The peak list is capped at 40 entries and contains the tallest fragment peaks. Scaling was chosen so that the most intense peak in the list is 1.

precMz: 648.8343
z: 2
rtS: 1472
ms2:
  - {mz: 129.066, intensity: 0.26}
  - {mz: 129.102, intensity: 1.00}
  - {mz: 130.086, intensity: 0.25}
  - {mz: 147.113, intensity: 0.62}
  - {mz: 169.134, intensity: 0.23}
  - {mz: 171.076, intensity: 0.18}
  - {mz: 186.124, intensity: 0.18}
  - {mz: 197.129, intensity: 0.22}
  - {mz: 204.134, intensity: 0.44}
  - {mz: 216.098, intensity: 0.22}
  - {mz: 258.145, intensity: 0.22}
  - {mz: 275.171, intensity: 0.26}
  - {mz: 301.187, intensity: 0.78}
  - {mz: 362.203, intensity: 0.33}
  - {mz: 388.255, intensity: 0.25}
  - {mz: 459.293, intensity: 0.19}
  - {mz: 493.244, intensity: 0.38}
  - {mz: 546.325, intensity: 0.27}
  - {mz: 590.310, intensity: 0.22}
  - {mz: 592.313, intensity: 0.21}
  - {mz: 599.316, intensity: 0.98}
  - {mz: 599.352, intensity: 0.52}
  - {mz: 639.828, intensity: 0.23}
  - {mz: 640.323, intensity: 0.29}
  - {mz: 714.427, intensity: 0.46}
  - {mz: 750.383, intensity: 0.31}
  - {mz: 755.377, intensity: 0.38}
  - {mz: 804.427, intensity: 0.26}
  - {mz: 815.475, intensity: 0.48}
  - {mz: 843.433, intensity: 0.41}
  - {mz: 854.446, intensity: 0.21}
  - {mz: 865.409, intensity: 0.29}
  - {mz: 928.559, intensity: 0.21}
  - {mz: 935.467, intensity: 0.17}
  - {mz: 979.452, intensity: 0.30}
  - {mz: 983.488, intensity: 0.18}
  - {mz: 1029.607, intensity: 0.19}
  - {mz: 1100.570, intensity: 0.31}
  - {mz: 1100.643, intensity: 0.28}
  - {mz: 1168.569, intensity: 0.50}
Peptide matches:
  KGQEVYVMGTGK [high, 99%]
Mods: none
Error: -0.3 ppm
Backbone bonds with an ion: 10 of 11
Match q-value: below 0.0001
Protein: Elongation factor 4 (lepA, A0AA86AJ50)
Position in protein: 219-230
Fragment annotation: {"129.102": "y1-H2O", "130.086": "y1-NH3", "147.113": "y1", "186.124": "b2", "204.134": "y2", "362.203": "y4", "493.244": "y5", "592.313": "y6", "639.828": "precursor-H2O²⁺", "640.323": "precursor-NH3²⁺", "755.377": "y7", "804.427": "b7", "854.446": "y8", "935.467": "b8", "983.488": "y9", "1168.569": "y11"}
Apparently also in the isolation window: GASTNDGM(+15.99)SALQK (2+, m/z 648.30): b2 129.066, b3 216.098, y2 275.171, y3 388.255, y4 459.293, y5 546.325, y7 750.383, y8 865.409, y9 979.452

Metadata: The study covers Sulfurospirillum multivorans and Sulfurospirillum cavolei NBRC 109482. Recorded for this sample: material: cells; extract: crude extract, short SDS gel cleanup. Protein cleavage by trypsin. Note that the data were acquired on Orbitrap Fusion with HCD fragmentation.